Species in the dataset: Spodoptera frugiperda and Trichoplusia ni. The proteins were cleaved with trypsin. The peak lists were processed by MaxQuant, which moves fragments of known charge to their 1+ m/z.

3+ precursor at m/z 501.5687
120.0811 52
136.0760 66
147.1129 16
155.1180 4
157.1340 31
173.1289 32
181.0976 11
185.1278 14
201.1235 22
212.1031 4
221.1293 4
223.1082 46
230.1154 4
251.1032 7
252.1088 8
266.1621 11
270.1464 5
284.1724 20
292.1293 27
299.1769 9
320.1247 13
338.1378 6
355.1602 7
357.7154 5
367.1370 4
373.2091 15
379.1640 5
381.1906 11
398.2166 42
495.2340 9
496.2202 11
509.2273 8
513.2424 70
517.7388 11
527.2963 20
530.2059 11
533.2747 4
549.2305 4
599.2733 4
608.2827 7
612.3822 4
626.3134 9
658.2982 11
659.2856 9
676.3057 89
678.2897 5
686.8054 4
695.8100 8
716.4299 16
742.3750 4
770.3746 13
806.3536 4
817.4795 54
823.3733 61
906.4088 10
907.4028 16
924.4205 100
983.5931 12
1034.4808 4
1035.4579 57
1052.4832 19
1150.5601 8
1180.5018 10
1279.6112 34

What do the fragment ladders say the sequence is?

Neutral mass 1501.684 Da (precursor m/z 501.5687, 3+).

y-ion ladder, read starting at the C-terminus, from H2O plus a proton (19.018):
y1 147.1129: +128.0951 = K
y2 284.1724: +137.0595 = H
y3 398.2166: +114.0442 = N
y4 513.2424: +115.0258 = a mass that would fit D
y5 676.3057: +163.0633 = Y
y6 823.3733: +147.0676 = F
y7 924.4205: +101.0472 = T
y8 1052.4832: +128.0627 = Q
Step from the final y ion to the whole peptide (MH+): 450.21 = a gap that this step does not resolve

Result: (450.21 Da)QTFY(115.0258 Da)NHK, incomplete where a mass is shown.

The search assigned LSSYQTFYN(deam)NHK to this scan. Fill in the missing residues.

450.21: LSSY, 450.211 by calculation
115.0258: N(deam), 115.027 by calculation
Total: 1501.684 Da calculated, 1501.684 Da from the precursor.

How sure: 95%
Identified fragments: 120.08 -> immonium F; 136.08 -> immonium Y; 147.11 -> y1; 173.13 -> a2; 201.12 -> b2; 212.10 -> int QT-H2O; 223.11 -> int SY-CO; 230.12 -> int QT; 251.10 -> int SY; 252.11 -> int NH; 266.16 -> y2-H2O; 270.15 -> b3-H2O; 284.17 -> y2; 292.13 -> int YQ; 320.12 -> int SSY-H2O; 338.14 -> int SSY; 367.14 -> int N(deam)NH; 379.16 -> int SYQ; 381.19 -> y3-NH3; 398.22 -> y3; 495.23 -> y4-H2O; 496.22 -> y4-NH3; 513.24 -> y4; 517.74 -> y8-H2O^2+; 599.27 -> y9-H2O^2+; 659.29 -> y5-NH3; 676.31 -> y5; 806.35 -> y6-NH3; 823.37 -> y6; 906.41 -> y7-H2O; 907.40 -> y7-NH3; 924.42 -> y7; 1035.46 -> y8-NH3; 1052.48 -> y8